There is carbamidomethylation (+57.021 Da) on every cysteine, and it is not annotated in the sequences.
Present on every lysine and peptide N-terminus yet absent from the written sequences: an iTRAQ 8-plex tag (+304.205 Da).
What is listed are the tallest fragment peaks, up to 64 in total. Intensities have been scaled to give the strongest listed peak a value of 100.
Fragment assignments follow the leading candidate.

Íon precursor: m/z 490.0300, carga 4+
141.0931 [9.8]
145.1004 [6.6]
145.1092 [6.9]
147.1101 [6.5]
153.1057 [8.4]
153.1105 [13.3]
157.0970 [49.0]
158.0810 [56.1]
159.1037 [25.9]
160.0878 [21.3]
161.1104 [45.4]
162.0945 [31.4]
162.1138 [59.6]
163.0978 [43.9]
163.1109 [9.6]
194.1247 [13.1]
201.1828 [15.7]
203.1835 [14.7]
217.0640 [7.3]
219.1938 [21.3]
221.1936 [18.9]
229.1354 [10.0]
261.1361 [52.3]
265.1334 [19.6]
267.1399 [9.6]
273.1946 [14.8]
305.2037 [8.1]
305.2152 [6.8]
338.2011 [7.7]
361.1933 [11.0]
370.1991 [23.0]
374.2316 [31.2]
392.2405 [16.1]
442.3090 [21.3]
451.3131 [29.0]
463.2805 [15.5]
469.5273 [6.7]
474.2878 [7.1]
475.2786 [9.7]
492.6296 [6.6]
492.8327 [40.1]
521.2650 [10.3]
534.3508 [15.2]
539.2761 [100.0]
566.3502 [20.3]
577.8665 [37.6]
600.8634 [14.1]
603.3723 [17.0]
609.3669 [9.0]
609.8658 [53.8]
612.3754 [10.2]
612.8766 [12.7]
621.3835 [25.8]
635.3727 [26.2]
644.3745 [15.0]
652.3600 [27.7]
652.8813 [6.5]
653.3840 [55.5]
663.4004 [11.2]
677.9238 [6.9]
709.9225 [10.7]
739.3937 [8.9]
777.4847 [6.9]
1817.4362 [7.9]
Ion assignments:
mz,ion
451.3131,y1 +K
442.3090,y2(2+) +K
492.8327,y3(2+) +T
566.3502,y4(2+) +M[+15.9949]
609.8658,y5(2+) +S
653.3840,y6(2+) +S
709.9225,y7(2+) +I
392.2405,b1 +S
539.2761,b2 +M[+15.9949]
652.3600,b3 +I
739.3937,b4 +S
534.3508,y4-64(2+)
577.8665,y5-64(2+)
600.8634,y5-18(2+)
621.3835,y6-64(2+)
644.3745,y6-18(2+)
677.9238,y7-64(2+)
475.2786,b2-64
521.2650,b2-18
305.2152,tag ion
Peptide candidates: {"SM[+15.9949]ISSM[+15.9949]TKK": "99%"}
Calculated mass: 1956.1152 Da; Precursor error: -12.4 ppm; Intensity explained: 39%; Measured neutral mass: 1956.091 Da

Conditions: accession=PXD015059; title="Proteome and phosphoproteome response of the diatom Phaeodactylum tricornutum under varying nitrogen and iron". The biological source of the sample is Phaeodactylum tricornutum. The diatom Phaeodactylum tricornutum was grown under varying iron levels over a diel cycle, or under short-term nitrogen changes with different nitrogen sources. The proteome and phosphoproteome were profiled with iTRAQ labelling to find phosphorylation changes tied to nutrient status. Experimental condition: material: cells; fraction: fraction 3. Spectra from LTQ Orbitrap Velos.